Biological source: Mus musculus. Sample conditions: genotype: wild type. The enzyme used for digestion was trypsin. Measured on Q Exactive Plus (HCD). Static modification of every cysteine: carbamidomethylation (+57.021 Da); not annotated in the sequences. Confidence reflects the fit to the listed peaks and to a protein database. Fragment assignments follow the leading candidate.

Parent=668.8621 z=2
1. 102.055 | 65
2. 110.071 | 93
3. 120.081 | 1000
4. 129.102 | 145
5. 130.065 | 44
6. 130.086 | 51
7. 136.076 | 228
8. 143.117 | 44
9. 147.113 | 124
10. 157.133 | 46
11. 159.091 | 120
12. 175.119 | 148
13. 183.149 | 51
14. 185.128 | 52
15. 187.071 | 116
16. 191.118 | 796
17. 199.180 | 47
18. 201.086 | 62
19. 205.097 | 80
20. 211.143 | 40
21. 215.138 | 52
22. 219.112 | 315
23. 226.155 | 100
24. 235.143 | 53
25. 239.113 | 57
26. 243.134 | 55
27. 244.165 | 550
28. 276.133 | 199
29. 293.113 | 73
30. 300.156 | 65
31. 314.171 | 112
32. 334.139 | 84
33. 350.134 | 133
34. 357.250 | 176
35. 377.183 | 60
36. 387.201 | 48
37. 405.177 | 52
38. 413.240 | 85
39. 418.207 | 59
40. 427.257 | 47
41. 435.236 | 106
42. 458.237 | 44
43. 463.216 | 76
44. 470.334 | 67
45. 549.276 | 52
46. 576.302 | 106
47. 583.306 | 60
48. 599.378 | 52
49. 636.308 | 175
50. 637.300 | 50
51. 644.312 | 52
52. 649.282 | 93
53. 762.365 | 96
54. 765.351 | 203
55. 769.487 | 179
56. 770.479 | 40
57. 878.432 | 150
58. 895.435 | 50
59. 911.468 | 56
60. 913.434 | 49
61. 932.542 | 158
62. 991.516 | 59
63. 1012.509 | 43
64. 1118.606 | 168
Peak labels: y_1 (147.113), y_2 (244.165), y_3 (357.250), y_4 (470.334), y_5 (599.378), y_7 (769.487), y_8 (932.542), y_10 (1118.606), b_2 (219.112), b_3 (276.133), b_4 (405.177), y_1-H2O (129.102), y_1-NH3 (130.086), y_2-H2O (226.155), a_2 (191.118), a_4 (377.183), LP-CO internal (183.149), GE internal (187.071), AE internal (201.086), FG internal (205.097), LP internal (211.143), EI-CO internal (215.138), EI internal (243.134), EY internal (293.113), VAE internal (300.156), AEI internal (314.171), FGE internal (334.139), GEY internal (350.134), VAEI internal (413.240), AEIL internal (427.257), EYVA internal (463.216), imm. E (102.055), imm. F (120.081), imm. Y (136.076)
Hits:
1. AFGEYVAEILPK, high
Calculated monoisotopic mass: 1335.7075 Da
Bond coverage: 9 of 11
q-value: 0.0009
Protein match: NADH dehydrogenase [ubiquinone] iron-sulfur protein 3, mitochondrial (Ndufs3, Q9DCT2)
Organism: Mus musculus
Observed mass: 1335.710 Da
Residues whose order the peaks leave open: A1-F2, V6-A7